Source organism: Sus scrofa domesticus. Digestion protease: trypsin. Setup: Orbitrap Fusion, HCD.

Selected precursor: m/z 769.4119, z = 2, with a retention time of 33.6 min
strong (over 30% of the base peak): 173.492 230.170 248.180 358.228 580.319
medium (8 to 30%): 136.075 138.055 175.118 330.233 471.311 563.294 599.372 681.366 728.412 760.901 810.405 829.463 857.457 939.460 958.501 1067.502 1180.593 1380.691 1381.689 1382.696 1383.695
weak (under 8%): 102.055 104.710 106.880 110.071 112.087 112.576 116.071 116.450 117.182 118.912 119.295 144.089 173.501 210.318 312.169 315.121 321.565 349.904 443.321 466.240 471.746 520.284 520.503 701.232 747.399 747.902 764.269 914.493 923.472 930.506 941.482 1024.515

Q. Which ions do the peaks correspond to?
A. cleaved tag at 230.17 | b1 at 358.23 | y6 at 580.32 | b5 at 857.46 | b6 at 958.50 | y7 at 681.37 | y6-NH3 at 563.29 | a1 at 330.23 | p-NH3^2 at 760.90 | b2 at 471.31 | b4 at 728.41 | b3 at 599.37 | y11 at 1180.59 | y10 at 1067.50 | a5 at 829.46 | y8 at 810.41 | y1 at 175.12 | y5-NH3 at 466.24 | b6-NH3 at 941.48 | a6 at 930.51 | a2 at 443.32 | y3-NH3 at 312.17 | imm R-NH3 at 112.09 | imm E at 102.06

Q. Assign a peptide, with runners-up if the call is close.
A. (tmt)-QLQEETPPGGPR
Confidence: almost certain, 99%